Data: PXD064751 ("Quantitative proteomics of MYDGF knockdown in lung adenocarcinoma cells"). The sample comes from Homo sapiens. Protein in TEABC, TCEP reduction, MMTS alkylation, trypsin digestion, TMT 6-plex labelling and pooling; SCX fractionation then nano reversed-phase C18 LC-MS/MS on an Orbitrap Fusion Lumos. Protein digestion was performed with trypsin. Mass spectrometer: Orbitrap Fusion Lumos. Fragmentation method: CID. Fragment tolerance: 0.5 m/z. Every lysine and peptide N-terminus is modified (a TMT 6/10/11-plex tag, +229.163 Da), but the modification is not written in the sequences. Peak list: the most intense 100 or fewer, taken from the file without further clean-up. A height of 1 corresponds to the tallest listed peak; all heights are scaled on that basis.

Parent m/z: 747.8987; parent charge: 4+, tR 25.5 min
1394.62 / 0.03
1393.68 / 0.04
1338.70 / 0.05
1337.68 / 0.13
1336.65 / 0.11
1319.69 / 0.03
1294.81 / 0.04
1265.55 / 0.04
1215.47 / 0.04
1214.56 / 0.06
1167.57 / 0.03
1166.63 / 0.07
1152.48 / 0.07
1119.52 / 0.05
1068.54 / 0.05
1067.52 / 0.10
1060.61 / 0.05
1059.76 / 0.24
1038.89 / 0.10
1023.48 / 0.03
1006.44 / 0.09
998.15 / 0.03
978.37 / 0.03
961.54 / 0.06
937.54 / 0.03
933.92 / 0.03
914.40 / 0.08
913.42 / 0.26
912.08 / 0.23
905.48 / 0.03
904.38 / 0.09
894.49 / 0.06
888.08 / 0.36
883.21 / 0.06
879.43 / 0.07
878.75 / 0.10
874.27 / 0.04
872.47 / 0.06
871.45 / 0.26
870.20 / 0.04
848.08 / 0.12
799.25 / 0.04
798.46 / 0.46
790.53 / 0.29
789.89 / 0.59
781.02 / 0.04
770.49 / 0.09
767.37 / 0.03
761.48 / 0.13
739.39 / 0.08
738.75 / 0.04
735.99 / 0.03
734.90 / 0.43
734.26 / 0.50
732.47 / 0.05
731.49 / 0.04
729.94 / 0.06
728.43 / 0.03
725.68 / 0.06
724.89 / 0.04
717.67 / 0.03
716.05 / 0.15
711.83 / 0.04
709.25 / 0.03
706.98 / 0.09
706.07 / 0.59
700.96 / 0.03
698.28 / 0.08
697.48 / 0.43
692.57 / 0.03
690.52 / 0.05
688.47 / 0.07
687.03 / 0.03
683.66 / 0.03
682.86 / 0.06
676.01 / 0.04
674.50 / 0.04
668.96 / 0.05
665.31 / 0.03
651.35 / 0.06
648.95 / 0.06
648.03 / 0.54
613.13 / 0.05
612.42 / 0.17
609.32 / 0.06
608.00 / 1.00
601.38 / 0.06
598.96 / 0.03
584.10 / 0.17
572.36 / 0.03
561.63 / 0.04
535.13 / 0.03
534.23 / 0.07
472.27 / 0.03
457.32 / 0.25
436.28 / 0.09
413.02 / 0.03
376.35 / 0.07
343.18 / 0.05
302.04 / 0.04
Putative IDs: {"AVQGGGATPVVGAVQGPVPGM(ox)PPM(ox)TQAPR": 0.99}
Molecular formula: C126[13C]4H215N36[15N]O39S2
Precursor error: +4.4 ppm
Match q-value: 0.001
Organism: Homo sapiens
Neutral mass: 2987.566 Da
Peak annotations: 343.18 y3, 572.36 y5, 913.42 y8, 457.32 y8²⁺, 1214.56 y11, 608.00 y11²⁺, 706.07 y13²⁺, 734.26 y14²⁺, 798.46 y15²⁺, 848.08 y16²⁺, 912.08 y18²⁺, 961.54 y19²⁺, 1059.76 y21²⁺, 770.49 b7, 871.45 b8, 436.28 b8²⁺, 1067.52 b10, 1166.63 b11, 584.10 b11²⁺, 612.42 b12²⁺, 1294.81 b13, 648.03 b13²⁺, 697.48 b14²⁺, 761.48 b15²⁺, 789.89 b16²⁺, 888.08 b18²⁺, 1038.89 b21²⁺, 872.47 b8+i, 914.40 y8+i, 1068.54 b10+i, 1167.57 b11+i, 1215.47 y11+i